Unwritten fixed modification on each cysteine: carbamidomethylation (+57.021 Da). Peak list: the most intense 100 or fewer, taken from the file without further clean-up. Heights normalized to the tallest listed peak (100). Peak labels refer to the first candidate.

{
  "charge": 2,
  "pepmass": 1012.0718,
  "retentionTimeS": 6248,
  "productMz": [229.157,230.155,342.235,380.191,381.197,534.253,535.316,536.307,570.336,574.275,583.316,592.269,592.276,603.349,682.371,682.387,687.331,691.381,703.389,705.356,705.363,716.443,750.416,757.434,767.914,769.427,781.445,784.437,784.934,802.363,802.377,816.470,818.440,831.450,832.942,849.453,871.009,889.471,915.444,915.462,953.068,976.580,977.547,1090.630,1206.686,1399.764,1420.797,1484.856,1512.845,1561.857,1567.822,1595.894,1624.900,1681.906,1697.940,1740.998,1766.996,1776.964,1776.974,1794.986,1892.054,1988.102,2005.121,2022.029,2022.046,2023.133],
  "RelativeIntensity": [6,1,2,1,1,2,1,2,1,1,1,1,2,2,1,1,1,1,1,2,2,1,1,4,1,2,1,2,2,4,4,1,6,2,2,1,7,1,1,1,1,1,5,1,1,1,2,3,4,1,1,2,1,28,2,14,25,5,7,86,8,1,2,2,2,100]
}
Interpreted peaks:
  229.157 y_2 +PL
  342.235 y_3 +I
  603.349 y_6 +FGG
  716.443 y_7 +I
  1740.998 y_16
  871.009 y_16++
  380.191 b_4
  592.276 b_6 +PD
  705.356 b_7 +I
  818.440 b_8 +L
  1420.797 b_13
  1567.822 b_14 +F
  784.437 b_14++
  1624.900 b_15 +G
  1681.906 b_16 +G
  1794.986 b_17 +I
  1892.054 b_18 +P
  574.275 b_6-H2O
  832.942 b_16-NH3++
  1776.964 b_17-H2O
  889.471 b_17-NH3++
  1766.996 a_17
  2023.133 precursor
  536.307 internal PPDIL
  784.934 b_14++ M+1
Assignment: GPQPPDILKPTYIFGGIPL (0.99)
Mods: none
Elemental formula: C98H151N21O25
Theoretical neutral mass: 2022.1190 Da
Precursor mass error: +5.0 ppm
Intensity explained: 81%
Bond coverage: 12 of 18
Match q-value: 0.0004
Protein: Uncharacterized protein (A0A6M4B9T0)
Location: 261-279
Observed mass: 2022.129 Da
Cleavage: one end was not made by the enzyme

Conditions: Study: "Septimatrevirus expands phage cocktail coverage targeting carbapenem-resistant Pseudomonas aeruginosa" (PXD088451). Protease for the digest: trypsin. The data come from timsTOF HT.